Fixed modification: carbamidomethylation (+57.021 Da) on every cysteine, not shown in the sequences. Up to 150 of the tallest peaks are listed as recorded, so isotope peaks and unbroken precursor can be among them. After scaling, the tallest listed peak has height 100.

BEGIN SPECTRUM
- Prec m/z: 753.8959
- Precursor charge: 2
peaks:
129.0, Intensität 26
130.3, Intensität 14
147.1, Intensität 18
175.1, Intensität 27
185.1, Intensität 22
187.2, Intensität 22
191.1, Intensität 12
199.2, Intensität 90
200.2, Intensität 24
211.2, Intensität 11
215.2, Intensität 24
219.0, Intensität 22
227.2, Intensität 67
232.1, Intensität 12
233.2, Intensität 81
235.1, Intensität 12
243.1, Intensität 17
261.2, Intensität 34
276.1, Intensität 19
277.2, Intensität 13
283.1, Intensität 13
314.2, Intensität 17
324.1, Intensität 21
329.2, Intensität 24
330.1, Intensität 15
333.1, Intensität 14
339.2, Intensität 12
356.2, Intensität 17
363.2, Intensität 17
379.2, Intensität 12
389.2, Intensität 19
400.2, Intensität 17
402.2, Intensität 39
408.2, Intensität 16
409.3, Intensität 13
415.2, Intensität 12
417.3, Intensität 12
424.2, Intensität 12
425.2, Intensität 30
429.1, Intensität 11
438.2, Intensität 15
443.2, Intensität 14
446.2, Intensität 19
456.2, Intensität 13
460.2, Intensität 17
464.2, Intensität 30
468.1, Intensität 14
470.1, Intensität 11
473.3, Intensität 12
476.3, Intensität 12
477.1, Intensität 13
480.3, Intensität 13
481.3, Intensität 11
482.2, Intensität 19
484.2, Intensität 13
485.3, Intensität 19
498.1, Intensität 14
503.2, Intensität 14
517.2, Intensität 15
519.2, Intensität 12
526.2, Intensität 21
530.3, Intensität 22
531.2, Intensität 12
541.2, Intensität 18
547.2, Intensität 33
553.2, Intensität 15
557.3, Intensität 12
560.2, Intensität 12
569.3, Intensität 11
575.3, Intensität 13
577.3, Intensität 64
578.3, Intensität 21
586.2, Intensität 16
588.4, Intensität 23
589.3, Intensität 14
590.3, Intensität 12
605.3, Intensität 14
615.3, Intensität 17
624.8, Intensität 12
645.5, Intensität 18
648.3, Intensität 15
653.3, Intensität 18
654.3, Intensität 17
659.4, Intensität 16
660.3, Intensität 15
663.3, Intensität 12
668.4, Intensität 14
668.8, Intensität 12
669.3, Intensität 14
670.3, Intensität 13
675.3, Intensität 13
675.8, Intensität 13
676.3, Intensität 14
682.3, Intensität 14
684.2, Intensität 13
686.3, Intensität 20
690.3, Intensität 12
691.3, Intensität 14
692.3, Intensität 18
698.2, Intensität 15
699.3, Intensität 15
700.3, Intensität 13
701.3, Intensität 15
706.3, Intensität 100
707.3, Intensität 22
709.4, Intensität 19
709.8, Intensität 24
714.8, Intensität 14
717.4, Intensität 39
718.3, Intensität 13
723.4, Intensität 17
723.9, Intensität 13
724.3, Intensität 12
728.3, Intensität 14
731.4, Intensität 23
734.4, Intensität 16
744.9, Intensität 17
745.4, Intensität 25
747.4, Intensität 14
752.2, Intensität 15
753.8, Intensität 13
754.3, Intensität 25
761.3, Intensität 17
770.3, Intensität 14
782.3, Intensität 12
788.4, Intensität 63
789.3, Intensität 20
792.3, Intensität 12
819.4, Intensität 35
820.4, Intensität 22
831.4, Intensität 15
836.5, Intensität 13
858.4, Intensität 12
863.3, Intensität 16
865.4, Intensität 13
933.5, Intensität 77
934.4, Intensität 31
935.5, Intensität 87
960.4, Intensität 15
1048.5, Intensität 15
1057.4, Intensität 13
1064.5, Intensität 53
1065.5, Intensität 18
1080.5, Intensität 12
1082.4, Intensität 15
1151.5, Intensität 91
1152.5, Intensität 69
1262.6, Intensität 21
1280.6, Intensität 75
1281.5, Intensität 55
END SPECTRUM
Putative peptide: LLESMNIELTSTR
How sure: confident, 99%
Runners-up: none close
Formula: C63H111N17O23S | Calculated mass: 1505.7759 Da | Precursor mass error: +0.9 ppm | Bond coverage: 11 of 12 | From protein: Histidine--tRNA ligase (hisS, Q118Q2) | Protein positions: 248-260 | Organism: Trichodesmium erythraeum | Precursor neutral mass: 1505.777 Da | Residues the ladder does not order: none
Explained peaks: 175.1 y1, 276.1 y2, 363.2 y3, 464.2 y4, 577.3 y5, 706.3 y6, 819.4 y7, 933.5 y8, 1064.5 y9, 1151.5 y10, 1280.6 y11, 227.2 b2, 356.2 b3, 443.2 b4, 425.2 b4-H2O, 199.2 a2, 415.2 a4, 744.9 prec-H2O++, 578.3 y5 M+1, 707.3 y6 M+1, 820.4 y7 M+1, 934.4 y8 M+1, 1065.5 y9 M+1, 1152.5 y10 M+1, 1281.5 y11 M+1

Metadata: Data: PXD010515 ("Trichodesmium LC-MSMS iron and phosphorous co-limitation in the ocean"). The sample analysed here came from Trichodesmium erythraeum IMS101. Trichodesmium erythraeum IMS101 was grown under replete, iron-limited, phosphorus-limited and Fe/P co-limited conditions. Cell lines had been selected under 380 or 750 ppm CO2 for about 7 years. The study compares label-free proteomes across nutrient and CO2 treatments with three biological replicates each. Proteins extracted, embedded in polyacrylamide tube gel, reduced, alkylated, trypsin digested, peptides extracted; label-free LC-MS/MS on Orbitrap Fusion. Recorded for this sample: strain: IMS101. Cleaved with trypsin. MS instrument: Orbitrap Fusion. Fragment tolerance: 0.5 m/z.